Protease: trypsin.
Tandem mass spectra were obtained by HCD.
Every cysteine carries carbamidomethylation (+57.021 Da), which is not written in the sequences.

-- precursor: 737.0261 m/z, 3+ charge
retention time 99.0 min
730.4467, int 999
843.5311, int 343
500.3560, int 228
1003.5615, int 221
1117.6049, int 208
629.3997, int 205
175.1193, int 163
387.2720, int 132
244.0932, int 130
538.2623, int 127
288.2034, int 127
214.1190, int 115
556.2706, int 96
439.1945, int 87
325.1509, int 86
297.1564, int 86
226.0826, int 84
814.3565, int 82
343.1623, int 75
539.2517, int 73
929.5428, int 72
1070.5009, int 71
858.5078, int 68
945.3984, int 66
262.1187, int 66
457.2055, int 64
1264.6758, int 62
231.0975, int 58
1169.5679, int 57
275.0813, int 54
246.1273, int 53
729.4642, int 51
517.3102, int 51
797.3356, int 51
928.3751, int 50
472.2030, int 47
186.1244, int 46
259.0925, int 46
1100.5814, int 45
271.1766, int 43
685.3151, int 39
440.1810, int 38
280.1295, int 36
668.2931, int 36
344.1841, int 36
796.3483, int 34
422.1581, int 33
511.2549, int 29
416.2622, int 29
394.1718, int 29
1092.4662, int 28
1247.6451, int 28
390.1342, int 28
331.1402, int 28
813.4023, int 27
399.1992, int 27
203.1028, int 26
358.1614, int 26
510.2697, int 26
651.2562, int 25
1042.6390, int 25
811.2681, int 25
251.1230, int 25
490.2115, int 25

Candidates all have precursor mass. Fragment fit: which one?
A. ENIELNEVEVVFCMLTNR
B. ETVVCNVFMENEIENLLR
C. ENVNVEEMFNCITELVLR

Best fit: C

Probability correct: 99%
Interpreted peaks:
ion	m/z
y1	175.1193
y2	288.2034
y3	387.2720
y4	500.3560
y5	629.3997
y6	730.4467
y7	843.5311
y8	1003.5615
y9	1117.6049
y10	1264.6758
b2	244.0932
b3	343.1623
b4	457.2055
b5	556.2706
b6	685.3151
b7	814.3565
b8	945.3984
b9	1092.4662
y2-NH3	271.1766
y9-NH3	1100.5814
y10-NH3	1247.6451
b2-H2O	226.0826
b3-H2O	325.1509
b4-H2O	439.1945
b4-NH3	440.1810
b5-H2O	538.2623
b5-NH3	539.2517
b6-NH3	668.2931
b7-H2O	796.3483
b7-NH3	797.3356
b8-NH3	928.3751
NV-CO internal	186.1244
TE-CO internal	203.1028
NV internal	214.1190
TE internal	231.0975
EE internal	259.0925
FN internal	262.1187
NC internal	275.0813
ITE internal	344.1841
VEE internal	358.1614
EEM internal	390.1342
NVEE internal	472.2030